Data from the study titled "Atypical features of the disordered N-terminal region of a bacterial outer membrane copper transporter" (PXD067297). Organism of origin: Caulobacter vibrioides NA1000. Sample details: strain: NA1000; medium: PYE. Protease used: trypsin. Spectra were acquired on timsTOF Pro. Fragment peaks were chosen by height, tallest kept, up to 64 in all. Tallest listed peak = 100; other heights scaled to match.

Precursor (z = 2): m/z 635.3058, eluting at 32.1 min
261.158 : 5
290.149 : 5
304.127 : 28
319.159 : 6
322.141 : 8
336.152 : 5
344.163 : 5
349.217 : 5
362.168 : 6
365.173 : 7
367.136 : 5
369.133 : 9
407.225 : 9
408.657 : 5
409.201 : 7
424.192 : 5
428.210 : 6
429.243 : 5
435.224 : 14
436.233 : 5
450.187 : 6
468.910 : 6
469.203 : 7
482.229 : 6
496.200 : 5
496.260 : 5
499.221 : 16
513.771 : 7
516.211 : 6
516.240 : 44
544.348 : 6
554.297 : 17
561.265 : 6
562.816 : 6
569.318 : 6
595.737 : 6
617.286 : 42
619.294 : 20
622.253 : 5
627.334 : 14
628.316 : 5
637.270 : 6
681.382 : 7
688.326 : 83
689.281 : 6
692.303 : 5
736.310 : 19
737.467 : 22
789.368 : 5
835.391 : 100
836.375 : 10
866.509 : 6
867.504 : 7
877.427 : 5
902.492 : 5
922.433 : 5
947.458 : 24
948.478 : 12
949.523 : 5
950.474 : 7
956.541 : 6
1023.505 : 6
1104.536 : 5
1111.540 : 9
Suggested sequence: ASYLFATPEDR (almost certain)
Molecular formula: C57H84N14O19 | Precursor error: -5.2 ppm | Intensity explained: 50% | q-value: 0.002 | Source protein: 1-deoxy-D-xylulose 5-phosphate reductoisomerase (dxr, B8GWR7) | Position in protein: 228-238 | Taxon: Caulobacter vibrioides | Specificity: one end was not made by the enzyme
Fragment ions:
261.158,int(LF)
290.149,y2
304.127,b3-H2O
322.141,b3
336.152,y6-NH3²⁺
409.201,y7-H2O²⁺
435.224,b4
499.221,y4-NH3
516.240,y4
617.286,y5
688.326,y6
835.391,y7
948.478,y8
1111.540,y9